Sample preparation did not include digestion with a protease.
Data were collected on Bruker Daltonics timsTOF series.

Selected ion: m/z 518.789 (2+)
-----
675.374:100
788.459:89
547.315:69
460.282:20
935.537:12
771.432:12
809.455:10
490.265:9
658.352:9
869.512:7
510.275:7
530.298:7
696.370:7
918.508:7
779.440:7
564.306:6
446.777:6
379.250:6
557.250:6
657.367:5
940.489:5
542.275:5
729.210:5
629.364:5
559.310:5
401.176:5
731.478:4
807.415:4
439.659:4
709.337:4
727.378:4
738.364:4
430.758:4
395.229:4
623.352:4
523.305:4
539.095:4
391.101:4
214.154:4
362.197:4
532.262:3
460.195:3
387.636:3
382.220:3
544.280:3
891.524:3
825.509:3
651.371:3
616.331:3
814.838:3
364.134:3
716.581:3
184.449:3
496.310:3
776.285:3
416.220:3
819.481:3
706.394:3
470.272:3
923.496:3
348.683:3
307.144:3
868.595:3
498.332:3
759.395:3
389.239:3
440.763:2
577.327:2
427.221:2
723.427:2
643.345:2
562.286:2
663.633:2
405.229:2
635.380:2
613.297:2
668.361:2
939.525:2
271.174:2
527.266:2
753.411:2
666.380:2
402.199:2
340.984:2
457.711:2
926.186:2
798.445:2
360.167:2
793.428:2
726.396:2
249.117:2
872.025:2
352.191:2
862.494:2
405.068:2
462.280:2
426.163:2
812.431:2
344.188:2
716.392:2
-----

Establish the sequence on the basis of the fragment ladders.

The precursor m/z of 518.789 at charge 2+ translates to a neutral mass of 1035.563 Da.

The y-ion series, read from the C-terminus, with a start of 19.018 (water plus a proton):
y 389.239: +370.221 = residues left unassigned
y 460.282: +71.043 = A
y 547.315: +87.033 = S
y 675.374: +128.059 = Q
y 788.459: +113.085 = L/I
y 935.537: +147.078 = F
From the final y ion to the full peptide (MH+): 101.03 = T

Reading from the N-terminal end, the b series starts at a proton (1.007):
b2 249.117: +248.110 = a gap, perhaps F + T
b3 362.197: +113.080 = L/I
b4 490.265: +128.068 = Q

Reading, N- to C-terminus: TFLQSA[370.221 Da] (unresolved stretches are given as masses). L is written for L/I.

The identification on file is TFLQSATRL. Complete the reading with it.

TRL accounts for the 370.221 gap (calc. 370.233).
Total: 1035.571 Da calculated, 1035.563 Da from the precursor.

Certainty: 99%
Matched peaks: 249.117 b2 | 271.174 y2-NH3 | 344.188 b3-H2O | 362.197 b3 | 389.239 y3 | 416.220 internal SATR | 460.282 y4 | 490.265 b4 | 510.275 parent-NH3(2+) | 530.298 y5-NH3 | 547.315 y5 | 657.367 y6-H2O | 658.352 y6-NH3 | 675.374 y6 | 771.432 y7-NH3 | 788.459 y7 | 918.508 y8-NH3 | 935.537 y8